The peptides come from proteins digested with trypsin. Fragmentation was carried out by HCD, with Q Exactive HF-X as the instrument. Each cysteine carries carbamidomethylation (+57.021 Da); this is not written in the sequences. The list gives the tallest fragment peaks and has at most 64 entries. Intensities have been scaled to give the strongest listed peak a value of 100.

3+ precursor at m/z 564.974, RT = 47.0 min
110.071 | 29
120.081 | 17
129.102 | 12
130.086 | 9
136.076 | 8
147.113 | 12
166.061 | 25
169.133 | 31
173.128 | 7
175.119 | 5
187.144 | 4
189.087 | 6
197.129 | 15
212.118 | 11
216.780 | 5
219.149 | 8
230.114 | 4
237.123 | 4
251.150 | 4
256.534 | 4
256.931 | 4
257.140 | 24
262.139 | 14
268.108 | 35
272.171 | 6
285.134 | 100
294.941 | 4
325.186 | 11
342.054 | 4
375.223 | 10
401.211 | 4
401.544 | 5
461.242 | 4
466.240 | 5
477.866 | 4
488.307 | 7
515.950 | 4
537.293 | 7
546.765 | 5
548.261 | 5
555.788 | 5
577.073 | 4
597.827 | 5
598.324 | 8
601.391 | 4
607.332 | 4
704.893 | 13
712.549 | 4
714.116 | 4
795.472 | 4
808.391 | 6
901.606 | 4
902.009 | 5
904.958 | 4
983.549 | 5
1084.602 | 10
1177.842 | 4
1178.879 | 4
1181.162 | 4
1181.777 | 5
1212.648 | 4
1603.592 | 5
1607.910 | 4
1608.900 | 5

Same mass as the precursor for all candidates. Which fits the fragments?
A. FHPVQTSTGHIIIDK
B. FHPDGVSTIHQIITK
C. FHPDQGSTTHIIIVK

FHPVQTSTGHIIIDK, labeled A.

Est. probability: 0.99
Peak annotations: Imm-H (110.071) | Imm-F (120.081) | y1-H2O (129.102) | y1-NH3 (130.086) | y1 (147.113) | int(PV-CO) (169.133) | int(TS) (189.087) | int(PV) (197.129) | int(QT) (230.114) | int(HI) (251.150) | a2 (257.140) | y2 (262.139) | b2 (285.134) | int(PVQ) (325.186) | y3 (375.223) | y4 (488.307) | y14+++ (515.950) | b10++ (546.765) | y11-H2O++ (597.827) | y11-NH3++ (598.324) | y5 (601.391) | y13++ (704.893) | y7 (795.472) | y9 (983.549) | y10 (1084.602) | y11 (1212.648)